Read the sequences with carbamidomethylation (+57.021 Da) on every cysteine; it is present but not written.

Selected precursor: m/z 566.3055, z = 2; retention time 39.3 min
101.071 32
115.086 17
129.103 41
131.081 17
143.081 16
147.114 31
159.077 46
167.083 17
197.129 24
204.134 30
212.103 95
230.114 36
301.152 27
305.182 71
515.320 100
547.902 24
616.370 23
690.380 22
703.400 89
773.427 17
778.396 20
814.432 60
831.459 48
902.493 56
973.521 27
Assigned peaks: y1 (147.114), y2 (204.134), y3 (305.182), y5 (515.320), y6 (616.370), y7 (703.400), y8 (831.459), y9 (902.493), b2 (159.077), b3 (230.114), b4 (301.152), y1-H2O (129.103), y8-NH3 (814.432), b3-H2O (212.103), a2 (131.081), AA-CO internal (115.086), AA internal (143.081), immonium Q (101.071)
Best candidate: ASAAQSTPITGK
Match confidence: 0.99
Mods: none
Calculated monoisotopic mass: 1130.5932 Da
Precursor error: +2.9 ppm
Intensity explained: 85%
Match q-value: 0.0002
From protein: ATP synthase subunit beta, mitochondrial (ATP2, P00830)
Residues: 34-45
Organism: Saccharomyces cerevisiae
Cleavage: one end was not made by the enzyme

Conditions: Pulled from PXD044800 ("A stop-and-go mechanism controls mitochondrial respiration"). Biological source: Saccharomyces cerevisiae. Sample conditions: material: mitochondria. Cleavage enzyme: trypsin. Instrument | Orbitrap Exploris 480.